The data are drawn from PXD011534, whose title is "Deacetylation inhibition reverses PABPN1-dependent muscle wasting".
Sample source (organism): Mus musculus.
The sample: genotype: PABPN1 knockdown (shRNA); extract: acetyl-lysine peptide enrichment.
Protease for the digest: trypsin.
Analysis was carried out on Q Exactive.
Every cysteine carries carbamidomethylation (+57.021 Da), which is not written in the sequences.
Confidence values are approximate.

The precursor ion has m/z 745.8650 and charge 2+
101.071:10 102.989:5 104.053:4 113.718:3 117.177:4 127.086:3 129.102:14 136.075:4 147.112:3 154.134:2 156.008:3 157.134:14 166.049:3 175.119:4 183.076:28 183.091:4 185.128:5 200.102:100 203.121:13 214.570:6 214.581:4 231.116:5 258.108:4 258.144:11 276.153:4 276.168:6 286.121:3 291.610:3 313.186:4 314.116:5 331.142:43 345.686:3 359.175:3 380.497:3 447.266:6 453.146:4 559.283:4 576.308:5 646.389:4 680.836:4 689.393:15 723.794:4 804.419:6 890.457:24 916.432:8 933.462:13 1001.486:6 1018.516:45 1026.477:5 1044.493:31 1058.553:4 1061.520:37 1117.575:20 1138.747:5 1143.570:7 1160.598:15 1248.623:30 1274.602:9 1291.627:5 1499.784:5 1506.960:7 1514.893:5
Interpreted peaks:
175.12,y1 +R
276.17,y2 +T
447.27,y3 +K[Carbamyl]
576.31,y4 +E
689.39,y5 +L
804.42,y6 +D
933.46,y7 +E
1061.52,y8 +Q
1160.60,y9 +V
1291.63,y10 +M
200.10,b2 +AQ
331.14,b3 +M
559.28,y4-NH3
916.43,y7-NH3
1044.49,y8-NH3
1143.57,y9-NH3
1274.60,y10-NH3
183.08,b2-NH3
314.12,b3-NH3
203.12,int(MV-CO)
231.12,int(MV)
258.11,int(QE)
359.18,int(QMV)
101.07,imm(Q)
104.05,imm(M)
Best candidate: AQMVQEDLEK[Carbamyl]TR (90%)
PTMs: carbamylation on K10; Calculated monoisotopic mass: 1489.7195 Da; Measured neutral mass: 1489.715 Da